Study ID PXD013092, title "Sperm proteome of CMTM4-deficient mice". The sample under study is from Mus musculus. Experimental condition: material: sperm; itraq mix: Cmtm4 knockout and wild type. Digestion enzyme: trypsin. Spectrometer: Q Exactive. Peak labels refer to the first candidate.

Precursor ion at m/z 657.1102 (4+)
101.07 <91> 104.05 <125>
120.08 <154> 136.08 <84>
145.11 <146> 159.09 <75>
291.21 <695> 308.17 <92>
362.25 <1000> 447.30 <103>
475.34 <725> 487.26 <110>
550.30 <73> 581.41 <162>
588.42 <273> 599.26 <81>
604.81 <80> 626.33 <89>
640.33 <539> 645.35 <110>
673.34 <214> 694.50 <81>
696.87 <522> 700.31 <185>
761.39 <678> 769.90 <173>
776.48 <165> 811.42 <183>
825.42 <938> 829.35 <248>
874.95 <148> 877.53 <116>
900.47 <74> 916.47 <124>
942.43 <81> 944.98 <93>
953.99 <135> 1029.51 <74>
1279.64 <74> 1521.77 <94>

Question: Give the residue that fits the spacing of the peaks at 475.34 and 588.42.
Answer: The spacing of 113.08 matches leucine or isoleucine (L/I), whose residue mass is 113.08.

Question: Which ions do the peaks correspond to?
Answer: 291.21 is y1 +K(itraq4); 362.25 is y2 +A; 475.34 is y3 +L; 588.42 is y4 +L; 776.48 is y6 +GM; 877.53 is y7 +T; 308.17 is b1 +(itraq4)-Y; 550.30 is b3 +LE; 604.81 is b8++; 1279.64 is b9 +A; 640.33 is b9++; 696.87 is b10++ +I; 1521.77 is b11 +E; 761.39 is b11++; 825.42 is b12++ +Q; 874.95 is b13++ +V; 953.99 is b15++ +TG; 916.47 is b14-H2O++; 944.98 is b15-H2O++; 101.07 is imm(Q); 104.05 is imm(M); 120.08 is imm(F); 136.08 is imm(Y); 145.11 is intact tag

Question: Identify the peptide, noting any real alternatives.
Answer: (itraq4)-YLEEERPFAIEQVTGMLLAK(itraq4)
P(correct): 99%
Could also be: none